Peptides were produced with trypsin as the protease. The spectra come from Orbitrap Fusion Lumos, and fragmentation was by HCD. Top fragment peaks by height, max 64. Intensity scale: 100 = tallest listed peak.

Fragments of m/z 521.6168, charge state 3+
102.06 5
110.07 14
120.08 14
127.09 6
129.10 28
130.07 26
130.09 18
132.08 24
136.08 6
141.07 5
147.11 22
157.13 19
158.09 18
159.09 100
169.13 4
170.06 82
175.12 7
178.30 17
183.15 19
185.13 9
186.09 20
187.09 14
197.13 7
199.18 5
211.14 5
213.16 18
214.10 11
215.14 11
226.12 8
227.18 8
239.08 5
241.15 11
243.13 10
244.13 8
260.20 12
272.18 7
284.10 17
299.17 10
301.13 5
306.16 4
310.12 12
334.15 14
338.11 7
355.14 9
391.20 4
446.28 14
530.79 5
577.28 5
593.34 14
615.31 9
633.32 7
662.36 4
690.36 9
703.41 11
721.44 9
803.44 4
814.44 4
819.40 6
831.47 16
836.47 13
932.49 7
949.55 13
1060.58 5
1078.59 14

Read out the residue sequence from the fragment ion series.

The precursor, m/z 521.6168 with charge state 3+, has neutral mass 1561.829 Da.

We read the y series from the C-terminus, starting from water plus a proton (19.018):
y1 147.11: +128.09 = K
y2 260.20: +113.09 = L/I
y3 446.28: +186.08 = W
y4 593.34: +147.06 = F
y5 721.44: +128.10 = K
y6 836.47: +115.03 = D
y7 949.55: +113.08 = L/I
y8 1078.59: +129.04 = E
Step from the last y ion to MH+: 484.25 = residues not identified by this step

Reading, N- to C-terminus: {484.25}ELDKFWLK (unresolved stretches are given as masses). Each L may be isoleucine.

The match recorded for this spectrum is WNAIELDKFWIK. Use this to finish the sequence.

WNAI weighs 484.243, for the gap of 484.25.
Total: 1561.829 Da calculated, 1561.829 Da from the precursor.

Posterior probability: 99%
Fragment annotation:
m/z 159.09: Imm-W
m/z 129.10: y1-H2O
m/z 147.11: y1
m/z 130.09: y1-NH3
m/z 284.10: b2-NH3
m/z 1078.59: y8
m/z 593.34: y4
m/z 120.08: Imm-F
m/z 446.28: y3
m/z 949.55: y7
m/z 836.47: y6
m/z 260.20: y2
m/z 299.17: internal NAI
m/z 355.14: b3-NH3
m/z 721.44: y5
m/z 102.06: Imm-E
m/z 577.28: internal DKFW
m/z 1060.58: y8-H2O
m/z 530.79: y8-H2O²⁺
m/z 301.13: b2
m/z 391.20: internal DKF